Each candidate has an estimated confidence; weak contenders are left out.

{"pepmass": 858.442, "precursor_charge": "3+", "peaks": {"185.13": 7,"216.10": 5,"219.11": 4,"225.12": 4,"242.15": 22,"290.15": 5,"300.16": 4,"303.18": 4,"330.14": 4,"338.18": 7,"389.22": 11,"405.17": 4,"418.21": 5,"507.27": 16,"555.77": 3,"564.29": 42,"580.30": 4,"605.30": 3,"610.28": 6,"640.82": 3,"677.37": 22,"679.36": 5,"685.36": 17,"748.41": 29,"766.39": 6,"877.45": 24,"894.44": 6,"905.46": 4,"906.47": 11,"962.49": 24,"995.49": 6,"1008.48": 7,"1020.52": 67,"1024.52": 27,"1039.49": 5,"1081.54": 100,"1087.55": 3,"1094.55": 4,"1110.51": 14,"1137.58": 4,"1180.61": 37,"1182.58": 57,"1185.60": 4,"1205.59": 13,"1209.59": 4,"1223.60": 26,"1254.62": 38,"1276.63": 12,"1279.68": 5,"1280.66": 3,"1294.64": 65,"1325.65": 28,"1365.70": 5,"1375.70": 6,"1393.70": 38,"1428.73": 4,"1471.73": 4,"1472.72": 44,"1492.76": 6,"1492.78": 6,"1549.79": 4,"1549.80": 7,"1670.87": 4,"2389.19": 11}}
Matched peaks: 303.18 is y3 +GAR | 507.27 is y5 +GF | 564.29 is y6 +G | 677.37 is y7 +I | 748.41 is y8 +A | 877.45 is y9 +E | 1024.52 is y10 +F | 1081.54 is y11 +G | 1180.61 is y12 +V | 1279.68 is y13 +V | 1137.58 is y24²⁺ | 2389.19 is y25 +D | 185.13 is b2 +AI | 300.16 is b3 +D | 685.36 is b7 | 1094.55 is b12 | 1223.60 is b13 +E | 1294.64 is b14 +A | 1393.70 is b15 +V | 1492.78 is b16 +V | 1549.79 is b17 +G | 1205.59 is b13-H2O | 1276.63 is b14-H2O | 1375.70 is b15-H2O | 766.39 is b17-H2O²⁺ | 1365.70 is a15 | 216.10 is internal AGS | 242.15 is internal AIG | 405.17 is internal GFEA
Interpretation: AIDTGARPPAGSEAVVGFEAIGGFGAR
Conf.: almost certain
Modified residues: none | Backbone bonds with an ion: 15 of 26 | Precursor neutral mass: 2572.304 Da | Order not shown by the fragments: A1-I2, T4-R7, P8-S12, G23-F24, G25-R27

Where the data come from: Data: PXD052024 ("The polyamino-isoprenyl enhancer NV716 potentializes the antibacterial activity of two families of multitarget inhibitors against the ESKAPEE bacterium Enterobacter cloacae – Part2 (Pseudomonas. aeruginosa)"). Derived from Pseudomonas aeruginosa BWHPSA046. Experimental condition: strain: PAO1; material: total cell lysate; extract: streptavidin enrichment of desthiobiotin-clicked proteins. Proteins were subjected to digestion with trypsin. Data were collected on Q Exactive Plus. Peaks come from MaxQuant's processed lists, in which most multiply charged fragments are given as 1+.